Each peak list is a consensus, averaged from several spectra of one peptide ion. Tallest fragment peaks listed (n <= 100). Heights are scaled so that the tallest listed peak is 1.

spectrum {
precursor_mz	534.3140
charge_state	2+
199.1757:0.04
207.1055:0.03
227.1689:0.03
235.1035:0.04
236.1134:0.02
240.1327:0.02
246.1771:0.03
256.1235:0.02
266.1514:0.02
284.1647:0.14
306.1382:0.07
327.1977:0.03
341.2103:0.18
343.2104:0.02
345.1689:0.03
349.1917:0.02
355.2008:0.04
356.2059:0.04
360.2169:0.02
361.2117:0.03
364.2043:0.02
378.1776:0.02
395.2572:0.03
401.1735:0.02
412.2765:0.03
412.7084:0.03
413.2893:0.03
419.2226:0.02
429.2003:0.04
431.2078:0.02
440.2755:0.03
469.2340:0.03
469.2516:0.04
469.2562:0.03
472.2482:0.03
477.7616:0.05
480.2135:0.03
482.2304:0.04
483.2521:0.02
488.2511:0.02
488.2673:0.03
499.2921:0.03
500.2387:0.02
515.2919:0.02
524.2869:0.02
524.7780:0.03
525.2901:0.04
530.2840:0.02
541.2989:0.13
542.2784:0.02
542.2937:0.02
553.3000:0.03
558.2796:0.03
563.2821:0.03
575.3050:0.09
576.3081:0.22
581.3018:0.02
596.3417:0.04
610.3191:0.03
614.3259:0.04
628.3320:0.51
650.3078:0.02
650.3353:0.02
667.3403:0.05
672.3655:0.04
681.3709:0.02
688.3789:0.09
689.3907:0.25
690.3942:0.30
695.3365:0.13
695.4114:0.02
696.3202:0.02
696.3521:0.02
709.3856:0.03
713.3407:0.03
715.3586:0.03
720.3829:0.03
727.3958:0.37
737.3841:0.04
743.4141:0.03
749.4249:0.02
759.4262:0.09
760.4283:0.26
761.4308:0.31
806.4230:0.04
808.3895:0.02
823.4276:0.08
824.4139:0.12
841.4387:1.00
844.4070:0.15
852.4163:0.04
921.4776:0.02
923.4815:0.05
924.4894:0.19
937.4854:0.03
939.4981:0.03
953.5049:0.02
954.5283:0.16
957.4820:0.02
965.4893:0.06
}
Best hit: IINVSSVAHK
Confidence: 99%
Theoretical neutral mass: 1066.6135 Da
Order not shown by the fragments: none
What each peak is: 841.4387: y8 | 628.3320: y6 | 727.3958: y7 | 341.2103: b3 | 954.5283: y9 | 284.1647: y2 | 541.2989: y5 | 824.4139: y8-NH3 | 823.4276: y8-H2O | 477.7616: y9 2+ | 199.1757: a2 | 355.2008: y3 | 525.2901: precursor-H2O 2+ | 614.3259: b6 | 596.3417: b6-H2O | 440.2755: b4 | 345.1689: int. SSVA | 937.4854: y9-NH3 | 709.3856: y7-H2O | 610.3191: y6-H2O | 327.1977: int. INV | 469.2562: y9-NH3 2+ | 412.7084: y8-NH3 2+ | 412.2765: a4 | 227.1689: b2 | 695.4114: b7-H2O | 266.1514: y2-H2O | 542.2937: y5 isotope | 364.2043: y7 2+ | 921.4776: b9

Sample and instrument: Taxonomy: Zea mays. The method of fragmentation was CID.